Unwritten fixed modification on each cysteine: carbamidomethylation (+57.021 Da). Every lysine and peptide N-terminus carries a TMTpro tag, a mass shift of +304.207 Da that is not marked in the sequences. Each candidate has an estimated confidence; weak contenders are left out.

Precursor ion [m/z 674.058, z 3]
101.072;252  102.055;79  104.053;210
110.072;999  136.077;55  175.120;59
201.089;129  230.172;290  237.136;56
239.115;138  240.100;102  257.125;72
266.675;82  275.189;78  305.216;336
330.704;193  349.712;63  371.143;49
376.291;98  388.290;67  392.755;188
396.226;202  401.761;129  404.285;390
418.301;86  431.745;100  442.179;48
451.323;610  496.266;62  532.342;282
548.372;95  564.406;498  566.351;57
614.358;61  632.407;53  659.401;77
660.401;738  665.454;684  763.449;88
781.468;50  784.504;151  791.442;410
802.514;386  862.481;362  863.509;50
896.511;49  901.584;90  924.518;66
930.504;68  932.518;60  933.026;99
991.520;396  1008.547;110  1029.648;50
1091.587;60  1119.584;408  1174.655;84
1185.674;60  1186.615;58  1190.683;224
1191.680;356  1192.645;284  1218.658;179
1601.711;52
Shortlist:
#1 VQQMAEQVHTLK 0.99
PTMs: only the fixed ones | Monoisotopic mass: 2019.1432 Da | Explained intensity: 71% | Bond coverage: 11 of 11 | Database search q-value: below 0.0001 | Neutral mass: 2019.152 Da
Annotated peaks:
101.072;252[imm(Q)]  102.055;79[imm(E)]  104.053;210[imm(M)]
110.072;999[imm(H)]  136.077;55[?]  175.120;59[?]
201.089;129[int AE]  230.172;290[?]  237.136;56[int VH]
239.115;138[int HT]  240.100;102[?]  257.125;72[int QQ]
266.675;82[?]  275.189;78[?]  305.216;336[whole tag]
330.704;193[?]  349.712;63[?]  371.143;49[?]
376.291;98[a1+]  388.290;67[?]  392.755;188[y4-H2O++]
396.226;202[?]  401.761;129[y4++]  404.285;390[b1+]
418.301;86[?]  431.745;100[?]  442.179;48[?]
451.323;610[y1+]  496.266;62[?]  532.342;282[b2+]
548.372;95[?]  564.406;498[y2+]  566.351;57[?]
614.358;61[?]  632.407;53[a3+]  659.401;77[?]
660.401;738[b3+]  665.454;684[y3+]  763.449;88[a4+]
781.468;50[?]  784.504;151[y4-H2O+]  791.442;410[b4+]
802.514;386[y4+]  862.481;362[b5+]  863.509;50[?]
896.511;49[?]  901.584;90[y5+]  924.518;66[?]
930.504;68[?]  932.518;60[?]  933.026;99[?]
991.520;396[b6+]  1008.547;110[?]  1029.648;50[y6+]
1091.587;60[a7+]  1119.584;408[b7+]  1174.655;84[?]
1185.674;60[?]  1186.615;58[?]  1190.683;224[?]
1191.680;356[?]  1192.645;284[?]  1218.658;179[b8+]
1601.711;52[?]

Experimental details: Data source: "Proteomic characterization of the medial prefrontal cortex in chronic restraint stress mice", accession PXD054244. Organism: Mus musculus. Recorded for this sample: material: medial prefrontal cortex. The protein sample was treated with trypsin for digestion. The instrument used was Orbitrap Fusion Lumos.